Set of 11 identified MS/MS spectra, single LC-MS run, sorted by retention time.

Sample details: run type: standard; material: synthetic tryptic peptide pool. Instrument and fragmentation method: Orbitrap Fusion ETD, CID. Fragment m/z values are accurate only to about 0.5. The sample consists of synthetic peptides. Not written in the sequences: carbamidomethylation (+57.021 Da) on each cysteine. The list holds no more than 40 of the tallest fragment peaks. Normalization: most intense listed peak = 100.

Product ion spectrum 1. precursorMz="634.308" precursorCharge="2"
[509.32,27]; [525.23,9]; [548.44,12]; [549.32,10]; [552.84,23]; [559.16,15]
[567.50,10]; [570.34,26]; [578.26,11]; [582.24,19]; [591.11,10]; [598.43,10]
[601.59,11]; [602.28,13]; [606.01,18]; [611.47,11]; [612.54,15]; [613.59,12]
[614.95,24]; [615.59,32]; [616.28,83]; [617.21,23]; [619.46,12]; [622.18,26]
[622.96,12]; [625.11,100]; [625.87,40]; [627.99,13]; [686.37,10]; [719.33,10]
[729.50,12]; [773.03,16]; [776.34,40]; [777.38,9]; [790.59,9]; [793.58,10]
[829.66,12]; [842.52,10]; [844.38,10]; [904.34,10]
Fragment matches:
525.23  y5
582.24  y6
719.33  y7
776.34  y8
904.34  y9
686.37  b6
625.11  precursor-H2O^2
777.38  y8 M+1
Best match: YSLQGHGFGSSK
Confidence in the match: 99%
Other candidates: nothing close
Precursor neutral mass: 1266.601 Da
Termini: one end was not made by the enzyme

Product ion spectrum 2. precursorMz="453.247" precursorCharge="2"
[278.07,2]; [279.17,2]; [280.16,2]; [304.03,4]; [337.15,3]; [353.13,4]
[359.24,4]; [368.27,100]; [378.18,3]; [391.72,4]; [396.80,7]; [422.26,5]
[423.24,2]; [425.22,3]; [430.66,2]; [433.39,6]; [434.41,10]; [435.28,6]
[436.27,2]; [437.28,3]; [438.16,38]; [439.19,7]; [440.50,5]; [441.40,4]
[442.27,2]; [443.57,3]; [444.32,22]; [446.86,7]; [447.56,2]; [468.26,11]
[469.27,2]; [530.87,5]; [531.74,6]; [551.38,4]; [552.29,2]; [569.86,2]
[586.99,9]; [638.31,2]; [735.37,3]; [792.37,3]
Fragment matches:
438.16  y4
551.38  y5
638.31  y6
735.37  y7
368.27  y7^2
792.37  y8
468.26  b5
337.15  b4-H2O
444.32  precursor-H2O^2
439.19  y4 M+1
469.27  b5 M+1
552.29  y5 M+1
Best match: LGPSIPNAH
Confidence in the match: 99%
Other candidates: nothing close
Precursor neutral mass: 904.479 Da
Termini: one end was not made by the enzyme

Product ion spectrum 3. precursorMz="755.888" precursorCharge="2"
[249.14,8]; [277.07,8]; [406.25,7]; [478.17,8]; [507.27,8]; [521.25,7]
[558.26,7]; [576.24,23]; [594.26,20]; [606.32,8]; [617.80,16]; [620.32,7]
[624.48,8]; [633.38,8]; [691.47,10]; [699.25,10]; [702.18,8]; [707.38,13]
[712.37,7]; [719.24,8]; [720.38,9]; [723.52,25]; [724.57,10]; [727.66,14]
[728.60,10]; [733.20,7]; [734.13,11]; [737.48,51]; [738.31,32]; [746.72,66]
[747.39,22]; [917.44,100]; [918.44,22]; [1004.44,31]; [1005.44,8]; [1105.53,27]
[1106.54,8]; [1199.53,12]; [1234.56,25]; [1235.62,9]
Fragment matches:
478.17  y4
606.32  y5
707.38  y6
917.44  y8
1004.44  y9
1105.53  y10
1234.56  y11
617.80  y11^2
699.25  y12^2
277.07  b2
406.25  b3
507.27  b4
594.26  b5
1235.62  b11
576.24  b5-H2O
249.14  a2
746.72  precursor-H2O^2
918.44  y8 M+1
1005.44  y9 M+1
1106.54  y10 M+1
Best match: LYETSPLTQTTEK
Confidence in the match: 99%
Other candidates: nothing close
Precursor neutral mass: 1509.761 Da
Termini: one end was not made by the enzyme

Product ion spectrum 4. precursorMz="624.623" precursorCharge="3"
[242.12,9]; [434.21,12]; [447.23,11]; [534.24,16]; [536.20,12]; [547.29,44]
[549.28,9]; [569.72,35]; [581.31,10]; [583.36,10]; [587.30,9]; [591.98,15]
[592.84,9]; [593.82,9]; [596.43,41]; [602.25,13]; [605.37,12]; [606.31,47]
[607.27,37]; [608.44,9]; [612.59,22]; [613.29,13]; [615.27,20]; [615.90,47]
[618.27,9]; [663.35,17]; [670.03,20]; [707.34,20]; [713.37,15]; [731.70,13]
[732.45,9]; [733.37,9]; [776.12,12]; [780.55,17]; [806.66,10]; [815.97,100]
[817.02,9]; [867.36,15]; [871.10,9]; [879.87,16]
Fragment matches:
707.34  y5
867.36  y6
434.21  y6^2
731.70  y11^2
780.55  y12^2
815.97  y13^2
879.87  y14^2
242.12  b2
583.36  b10^2
776.12  b13^2
569.72  b14^3
547.29  y4 or b5
663.35  y10^2 or b11^2
Best match: IQAPHEDLTCCPQRF
Confidence in the match: 99%
Other candidates: nothing close
Precursor neutral mass: 1870.847 Da
Termini: one end was not made by the enzyme

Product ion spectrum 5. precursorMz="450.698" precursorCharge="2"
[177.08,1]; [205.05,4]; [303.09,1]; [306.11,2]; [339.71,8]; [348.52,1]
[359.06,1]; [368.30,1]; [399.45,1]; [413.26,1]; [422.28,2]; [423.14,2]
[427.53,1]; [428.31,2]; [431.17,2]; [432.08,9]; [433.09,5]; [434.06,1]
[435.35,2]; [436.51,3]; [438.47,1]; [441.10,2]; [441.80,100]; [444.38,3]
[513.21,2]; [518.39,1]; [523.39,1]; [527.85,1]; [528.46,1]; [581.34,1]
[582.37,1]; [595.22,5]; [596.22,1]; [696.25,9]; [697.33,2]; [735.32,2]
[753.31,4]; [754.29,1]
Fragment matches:
432.08  y3
595.22  y4
696.25  y5
753.31  y6
205.05  b2
306.11  b3
339.71  y5-H2O^2
441.80  precursor-H2O^2
596.22  y4 M+1
697.33  y5 M+1
754.29  y6 M+1
Best match: FGTYEHF
Confidence in the match: 99%
Other candidates: nothing close
Precursor neutral mass: 899.381 Da
Termini: one end was not made by the enzyme

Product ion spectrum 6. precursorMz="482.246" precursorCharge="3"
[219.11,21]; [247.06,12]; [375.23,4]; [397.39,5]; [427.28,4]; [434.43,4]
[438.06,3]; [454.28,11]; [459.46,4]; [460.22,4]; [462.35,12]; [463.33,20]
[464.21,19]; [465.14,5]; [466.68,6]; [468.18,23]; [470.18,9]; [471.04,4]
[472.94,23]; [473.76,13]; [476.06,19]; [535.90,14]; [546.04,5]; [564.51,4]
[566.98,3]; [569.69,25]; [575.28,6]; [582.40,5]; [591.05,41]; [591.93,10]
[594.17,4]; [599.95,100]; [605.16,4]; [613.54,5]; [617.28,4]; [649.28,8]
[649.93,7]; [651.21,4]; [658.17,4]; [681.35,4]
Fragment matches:
594.17  y5
681.35  y6
454.28  y8^2
535.90  y9^2
599.95  y10^2
247.06  b2
375.23  b3
651.21  b5
219.11  a2
Best match: FVQYLISAHHTE
Confidence in the match: 99%
Other candidates: nothing close
Precursor neutral mass: 1443.716 Da
Termini: one end was not made by the enzyme

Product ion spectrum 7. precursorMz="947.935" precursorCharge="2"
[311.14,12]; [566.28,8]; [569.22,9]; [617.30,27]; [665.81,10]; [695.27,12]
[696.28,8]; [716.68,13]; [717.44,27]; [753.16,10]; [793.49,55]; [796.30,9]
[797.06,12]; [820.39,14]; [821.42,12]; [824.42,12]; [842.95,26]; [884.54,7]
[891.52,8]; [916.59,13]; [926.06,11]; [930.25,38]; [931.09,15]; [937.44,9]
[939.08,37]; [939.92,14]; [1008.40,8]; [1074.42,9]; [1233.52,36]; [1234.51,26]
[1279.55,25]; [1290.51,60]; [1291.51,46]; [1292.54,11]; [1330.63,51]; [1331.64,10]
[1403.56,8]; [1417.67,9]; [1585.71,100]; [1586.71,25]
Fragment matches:
695.27  y5
824.42  y6
937.44  y7
1008.40  y8
569.22  y9^2
1233.52  y10
617.30  y10^2
1290.51  y11
1403.56  y12
753.16  y13^2
796.30  y14^2
939.08  precursor-H2O^2
1234.51  y10 M+1
1291.51  y11 M+1
Best match: SSESTLGPQALELEHCH
Confidence in the match: 99%
Other candidates: nothing close
Precursor neutral mass: 1893.855 Da
Termini: one end was not made by the enzyme

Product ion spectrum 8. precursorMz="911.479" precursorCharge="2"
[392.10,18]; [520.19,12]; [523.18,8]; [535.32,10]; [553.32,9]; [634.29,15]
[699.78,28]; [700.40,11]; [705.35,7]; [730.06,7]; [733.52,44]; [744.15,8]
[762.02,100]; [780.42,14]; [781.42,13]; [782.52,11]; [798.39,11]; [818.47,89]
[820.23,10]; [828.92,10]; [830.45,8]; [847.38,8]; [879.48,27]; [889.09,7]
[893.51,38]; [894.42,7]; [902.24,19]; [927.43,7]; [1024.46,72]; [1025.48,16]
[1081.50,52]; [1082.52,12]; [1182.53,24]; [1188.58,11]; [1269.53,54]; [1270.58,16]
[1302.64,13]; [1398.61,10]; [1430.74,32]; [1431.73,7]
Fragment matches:
392.10  y3
520.19  y4
634.29  y5
830.45  y7
927.43  y8
1024.46  y9
1081.50  y10
1182.53  y11
1269.53  y12
733.52  y14^2
762.02  y15^2
818.47  y16^2
553.32  b6
798.39  b9
1188.58  b13
1302.64  b14
1430.74  b15
828.92  b17^2
535.32  b6-H2O
780.42  b9-H2O
902.24  precursor-H2O^2
1025.48  y9 M+1
1082.52  y10 M+1
1270.58  y12 M+1
1431.73  b15 M+1
Best match: SVLGPVSTGPPPVNKPEM[+15.9949]
Confidence in the match: 99%
Other candidates: nothing close
Precursor neutral mass: 1820.943 Da
Termini: one end was not made by the enzyme

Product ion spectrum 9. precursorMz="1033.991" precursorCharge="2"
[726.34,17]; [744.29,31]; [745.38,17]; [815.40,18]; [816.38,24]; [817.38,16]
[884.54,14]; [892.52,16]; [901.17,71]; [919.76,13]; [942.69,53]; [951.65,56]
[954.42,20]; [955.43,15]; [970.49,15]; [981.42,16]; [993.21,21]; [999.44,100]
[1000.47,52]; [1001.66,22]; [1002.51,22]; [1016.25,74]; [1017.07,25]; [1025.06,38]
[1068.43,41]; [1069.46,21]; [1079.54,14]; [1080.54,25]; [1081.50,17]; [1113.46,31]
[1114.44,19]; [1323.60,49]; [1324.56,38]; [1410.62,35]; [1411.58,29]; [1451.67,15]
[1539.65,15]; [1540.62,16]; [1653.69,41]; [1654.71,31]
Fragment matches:
815.40  y6
999.44  y8
1113.46  y9
1323.60  y11
1410.62  y12
1539.65  y13
884.54  y15^2
744.29  b7
954.42  b9
1068.43  b10
1540.62  b14
1653.69  b15
901.17  b16^2
951.65  b17^2
981.42  y8-H2O
726.34  b7-H2O
1025.06  precursor-H2O^2
745.38  b7 M+1
955.43  b9 M+1
1000.47  y8 M+1
1069.46  b10 M+1
1114.44  y9 M+1
1324.56  y11 M+1
1411.58  y12 M+1
1654.71  b15 M+1
Best match: EVAEVESPLNPSCKIM[+15.9949]TF
Confidence in the match: 99%
Other candidates: nothing close
Precursor neutral mass: 2065.967 Da
Termini: one end was not made by the enzyme

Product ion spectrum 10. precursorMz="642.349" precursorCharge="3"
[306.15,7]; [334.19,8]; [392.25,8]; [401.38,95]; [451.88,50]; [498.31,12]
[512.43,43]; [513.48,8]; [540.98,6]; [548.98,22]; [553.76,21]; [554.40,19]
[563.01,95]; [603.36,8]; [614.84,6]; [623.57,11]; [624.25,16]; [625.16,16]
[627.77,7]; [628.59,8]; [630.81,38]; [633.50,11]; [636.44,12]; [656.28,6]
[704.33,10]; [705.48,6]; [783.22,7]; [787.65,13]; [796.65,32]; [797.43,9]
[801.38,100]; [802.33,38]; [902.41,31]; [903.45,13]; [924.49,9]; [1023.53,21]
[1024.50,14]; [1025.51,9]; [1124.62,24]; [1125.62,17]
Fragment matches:
603.36  y5
704.33  y6
801.38  y7
401.38  y7^2
902.41  y8
451.88  y8^2
796.65  y15^2
334.19  b2
924.49  b8
1023.53  b9
512.43  b9^2
1124.62  b10
563.01  b10^2
548.98  y10-H2O^2
787.65  y15-H2O^2
624.25  b5-NH3
553.76  b10-H2O^2
306.15  a2
636.44  precursor-H2O^3
802.33  y7 M+1
903.45  y8 M+1
1024.50  b9 M+1
1125.62  b10 M+1
Best match: WFLGHLGLVTPTEEGLR
Confidence in the match: 90%
Other candidates: nothing close
Precursor neutral mass: 1924.025 Da
Termini: one end was not made by the enzyme

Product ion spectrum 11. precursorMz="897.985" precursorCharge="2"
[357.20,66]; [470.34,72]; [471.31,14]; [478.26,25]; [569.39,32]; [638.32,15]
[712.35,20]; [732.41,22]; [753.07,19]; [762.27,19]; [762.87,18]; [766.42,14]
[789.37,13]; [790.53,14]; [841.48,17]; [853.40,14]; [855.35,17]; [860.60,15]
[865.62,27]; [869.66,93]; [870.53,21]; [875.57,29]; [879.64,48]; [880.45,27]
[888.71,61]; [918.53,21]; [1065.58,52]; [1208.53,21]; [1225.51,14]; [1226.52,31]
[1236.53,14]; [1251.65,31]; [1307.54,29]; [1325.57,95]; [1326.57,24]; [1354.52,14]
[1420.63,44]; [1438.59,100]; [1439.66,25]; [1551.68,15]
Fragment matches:
357.20  y3
470.34  y4
569.39  y5
732.41  y6
918.53  y8
1065.58  y9
1251.65  y11
1226.52  b11
1325.57  b12
1438.59  b13
712.35  b7-H2O
1208.53  b11-H2O
1307.54  b12-H2O
1420.63  b13-H2O
888.71  precursor-H2O^2
471.31  y4 M+1
1326.57  b12 M+1
1439.66  b13 M+1
Best match: DISEVSVFDAYVLPKL
Confidence in the match: 90%
Other candidates: nothing close
Precursor neutral mass: 1793.955 Da
Termini: one end was not made by the enzyme